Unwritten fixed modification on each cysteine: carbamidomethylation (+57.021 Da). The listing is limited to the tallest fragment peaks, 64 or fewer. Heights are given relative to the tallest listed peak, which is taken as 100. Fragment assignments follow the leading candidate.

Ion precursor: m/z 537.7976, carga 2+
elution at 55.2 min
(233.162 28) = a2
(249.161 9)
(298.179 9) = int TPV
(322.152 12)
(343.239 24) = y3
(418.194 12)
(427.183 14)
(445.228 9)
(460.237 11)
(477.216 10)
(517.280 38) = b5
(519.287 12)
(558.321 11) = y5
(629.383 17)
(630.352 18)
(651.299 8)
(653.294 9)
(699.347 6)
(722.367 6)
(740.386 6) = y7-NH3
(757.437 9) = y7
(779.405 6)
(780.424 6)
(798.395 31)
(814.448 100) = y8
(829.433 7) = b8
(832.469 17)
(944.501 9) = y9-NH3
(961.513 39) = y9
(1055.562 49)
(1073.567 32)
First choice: IFGQANTPVK (confidence 0.90)
Formula: C49H79N13O14; Theoretical neutral mass: 1073.5869 Da; Error: -5.9 ppm; Matched intensity: 49%; Bond coverage: 6 of 9; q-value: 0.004

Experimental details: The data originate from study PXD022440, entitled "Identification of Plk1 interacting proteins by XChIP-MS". Species: Xenopus laevis. Recorded for this sample: material: chromatin immunoprecipitate from sperm nuclei replicated in egg extract; extract: formaldehyde cross-linked chromatin immunoprecipitation, in-gel tryptic digest. Enzyme: trypsin. For these measurements the instrument was TripleTOF 4600.